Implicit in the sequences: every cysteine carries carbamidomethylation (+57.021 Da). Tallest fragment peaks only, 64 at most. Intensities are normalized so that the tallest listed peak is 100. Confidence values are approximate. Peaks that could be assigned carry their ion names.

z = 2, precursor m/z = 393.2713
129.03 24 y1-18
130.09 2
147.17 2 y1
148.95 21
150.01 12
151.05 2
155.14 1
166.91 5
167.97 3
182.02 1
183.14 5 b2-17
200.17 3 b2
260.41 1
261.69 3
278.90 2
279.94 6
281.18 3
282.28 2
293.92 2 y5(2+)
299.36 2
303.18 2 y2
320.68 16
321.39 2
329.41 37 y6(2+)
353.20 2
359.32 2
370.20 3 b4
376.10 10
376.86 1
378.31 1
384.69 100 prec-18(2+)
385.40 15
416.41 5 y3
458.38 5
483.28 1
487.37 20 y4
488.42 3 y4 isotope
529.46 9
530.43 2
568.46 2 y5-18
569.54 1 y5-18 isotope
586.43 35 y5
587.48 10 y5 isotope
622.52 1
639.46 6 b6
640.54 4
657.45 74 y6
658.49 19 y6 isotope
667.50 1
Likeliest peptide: KAVAIRK (very strong)
Modified residues: none
Intensity explained: 72%
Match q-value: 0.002
Precursor neutral mass: 784.528 Da

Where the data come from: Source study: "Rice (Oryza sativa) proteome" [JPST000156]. Sample origin: Oryza sativa. Experimental condition: material: undifferentiated cultured cells; extract: tryptic digest. The proteins had been digested by trypsin. MS/MS acquired on LTQ Orbitrap. MS2 resolution: low (0.5 m/z tolerance).